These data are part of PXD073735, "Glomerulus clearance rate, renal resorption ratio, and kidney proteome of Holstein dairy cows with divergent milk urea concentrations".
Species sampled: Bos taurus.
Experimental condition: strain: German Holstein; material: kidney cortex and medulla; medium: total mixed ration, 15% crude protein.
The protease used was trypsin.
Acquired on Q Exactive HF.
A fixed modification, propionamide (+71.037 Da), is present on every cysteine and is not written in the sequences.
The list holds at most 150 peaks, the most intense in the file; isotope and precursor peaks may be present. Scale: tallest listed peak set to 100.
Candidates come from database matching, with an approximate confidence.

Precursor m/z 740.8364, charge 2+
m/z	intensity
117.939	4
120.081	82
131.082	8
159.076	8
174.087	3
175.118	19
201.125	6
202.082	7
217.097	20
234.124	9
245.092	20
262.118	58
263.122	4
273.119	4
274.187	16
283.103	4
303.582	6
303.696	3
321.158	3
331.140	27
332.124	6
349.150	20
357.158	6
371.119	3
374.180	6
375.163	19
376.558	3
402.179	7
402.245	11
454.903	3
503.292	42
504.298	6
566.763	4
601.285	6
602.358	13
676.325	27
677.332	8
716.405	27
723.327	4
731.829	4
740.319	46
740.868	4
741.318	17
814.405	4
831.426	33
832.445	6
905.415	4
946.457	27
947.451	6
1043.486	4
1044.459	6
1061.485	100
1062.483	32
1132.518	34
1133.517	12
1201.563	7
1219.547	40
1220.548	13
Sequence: FNSAN[+0.9840]DDNVTQVR
Estimated confidence: 0.99
Modifications: deamidation on N5
Precursor error: -0.5 ppm
Backbone bonds with an ion: 11 of 12
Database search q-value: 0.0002
Protein match: Catalase (CAT, P00432)
Taxon: Bos taurus
Neutral mass: 1479.658 Da
Annotation: imm(F) = 120.08, internal SA-CO = 131.08, internal SA = 159.08, internal NS-CO = 174.09, y1 = 175.12, internal VT = 201.13, internal NS = 202.08, a2 = 234.12, b2-NH3 = 245.09, b2 = 262.12, b2 isotope = 263.12, internal NSA = 273.12, y2 = 274.19, a3 = 321.16, b3-H2O = 331.14, b3-NH3 = 332.12, b3 = 349.15, b4-H2O = 402.18, y3 = 402.25, y4 = 503.29, y4 isotope = 504.30, y10++ = 566.76, y5 = 602.36, y6 = 716.41, prec-H2O++ = 731.83, y7-NH3 = 814.41, y7 = 831.43, y8 = 946.46, y9-NH3 = 1044.46, y9 = 1061.49, y9 isotope = 1062.48, y10 = 1132.52, y10 isotope = 1133.52, y11 = 1219.55, y11 isotope = 1220.55